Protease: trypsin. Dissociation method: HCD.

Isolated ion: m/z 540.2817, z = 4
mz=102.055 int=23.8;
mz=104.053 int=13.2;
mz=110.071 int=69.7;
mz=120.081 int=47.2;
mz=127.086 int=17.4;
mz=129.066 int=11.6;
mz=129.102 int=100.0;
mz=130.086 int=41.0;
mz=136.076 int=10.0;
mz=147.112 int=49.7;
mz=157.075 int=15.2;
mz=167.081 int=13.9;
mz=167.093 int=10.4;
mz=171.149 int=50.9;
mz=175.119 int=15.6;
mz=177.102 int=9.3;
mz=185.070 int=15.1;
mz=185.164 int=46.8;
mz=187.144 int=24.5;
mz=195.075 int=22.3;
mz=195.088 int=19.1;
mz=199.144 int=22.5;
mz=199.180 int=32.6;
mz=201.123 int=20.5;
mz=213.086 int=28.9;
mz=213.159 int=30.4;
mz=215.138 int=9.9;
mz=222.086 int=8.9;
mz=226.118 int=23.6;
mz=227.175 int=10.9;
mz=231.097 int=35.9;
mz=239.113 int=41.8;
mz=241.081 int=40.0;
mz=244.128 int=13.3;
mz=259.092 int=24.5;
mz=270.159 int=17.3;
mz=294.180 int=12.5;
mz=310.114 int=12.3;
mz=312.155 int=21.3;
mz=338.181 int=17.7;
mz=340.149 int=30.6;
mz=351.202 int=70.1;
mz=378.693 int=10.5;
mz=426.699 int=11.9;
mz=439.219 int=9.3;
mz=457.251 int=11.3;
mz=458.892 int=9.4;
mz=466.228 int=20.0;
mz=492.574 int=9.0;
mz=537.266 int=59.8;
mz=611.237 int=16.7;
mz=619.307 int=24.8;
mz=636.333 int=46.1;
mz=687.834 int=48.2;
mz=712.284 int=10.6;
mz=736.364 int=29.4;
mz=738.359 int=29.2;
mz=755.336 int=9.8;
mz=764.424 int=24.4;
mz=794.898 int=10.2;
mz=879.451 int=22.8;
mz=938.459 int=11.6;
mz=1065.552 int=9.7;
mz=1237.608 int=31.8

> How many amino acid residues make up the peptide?
A total of 20 residues.

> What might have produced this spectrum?
EEVVLLTHGDSVDKVADGFK (99%)

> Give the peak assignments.
* 102.055 = a1
* 110.071 = H immonium
* 120.081 = F immonium
* 129.102 = y1-H2O
* 130.086 = y1-NH3
* 147.112 = y1
* 167.093 = internal HG-CO
* 171.149 = internal VV-CO
* 185.164 = internal VL-CO
* 187.144 = internal LT-CO
* 195.088 = internal HG
* 199.144 = internal VV
* 199.180 = internal LL-CO
* 213.159 = internal VL
* 215.138 = internal LT
* 227.175 = internal LL
* 231.097 = a2
* 239.113 = internal TH
* 241.081 = b2-H2O
* 244.128 = internal DK
* 259.092 = b2
* 294.180 = y2
* 310.114 = internal HGD
* 340.149 = b3-H2O
* 351.202 = y3
* 439.219 = b4-H2O
* 458.892 = y13+++
* 466.228 = y4
* 492.574 = y14+++
* 537.266 = y5
* 619.307 = y12++
* 636.333 = y6
* 687.834 = y13++
* 738.359 = y14++
* 764.424 = y7
* 794.898 = y15++
* 879.451 = y8
* 1065.552 = y10
* 1237.608 = y12

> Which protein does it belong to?
GMP synthase [glutamine-hydrolyzing] (GMPS, P49915), residues 146 to 165.